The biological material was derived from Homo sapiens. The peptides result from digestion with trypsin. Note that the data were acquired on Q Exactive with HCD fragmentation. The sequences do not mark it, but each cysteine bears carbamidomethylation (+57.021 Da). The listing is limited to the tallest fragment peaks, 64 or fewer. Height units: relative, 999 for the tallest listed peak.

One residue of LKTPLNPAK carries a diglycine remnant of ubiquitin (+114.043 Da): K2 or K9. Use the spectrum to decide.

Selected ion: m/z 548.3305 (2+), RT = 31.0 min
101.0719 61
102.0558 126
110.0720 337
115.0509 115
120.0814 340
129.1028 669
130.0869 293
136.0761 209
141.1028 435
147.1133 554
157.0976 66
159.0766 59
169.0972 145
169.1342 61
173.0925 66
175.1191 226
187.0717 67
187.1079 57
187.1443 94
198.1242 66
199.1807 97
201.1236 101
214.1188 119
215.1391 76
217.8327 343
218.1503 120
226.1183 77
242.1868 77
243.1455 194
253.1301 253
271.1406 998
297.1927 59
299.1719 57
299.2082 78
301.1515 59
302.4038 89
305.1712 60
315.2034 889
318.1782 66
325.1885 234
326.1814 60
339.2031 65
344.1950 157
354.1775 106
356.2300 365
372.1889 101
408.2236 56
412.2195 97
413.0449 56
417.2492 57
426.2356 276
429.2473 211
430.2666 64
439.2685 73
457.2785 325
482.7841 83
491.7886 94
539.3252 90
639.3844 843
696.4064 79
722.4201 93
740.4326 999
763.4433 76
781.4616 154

Answer: K2 (LK[GG]TPLNPAK). Looking at y3 at 315.2034, y6 at 639.3844 and y7 at 740.4326, the match is with K2, not with K9.

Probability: 0.99
Explained peaks:
740.4326 → y7
315.2034 → y3
639.3844 → y6
129.1028 → y1-H2O
147.1133 → y1
141.1028 → PA-CO internal
356.2300 → b2
457.2785 → b3
130.0869 → y1-NH3
426.2356 → TPLN internal
325.1885 → PLN internal
429.2473 → y4
344.1950 → K[GG]T internal
781.4616 → b6
169.0972 → PA internal
218.1503 → y2
201.1236 → y2-NH3
412.2195 → y4-NH3
491.7886 → y8^2
722.4201 → y7-H2O
539.3252 → precursor-H2O^2
482.7841 → y8-H2O^2
763.4433 → b6-H2O
439.2685 → b3-H2O
339.2031 → b2-NH3
326.1814 → K[GG]T-H2O internal
297.1927 → y3-H2O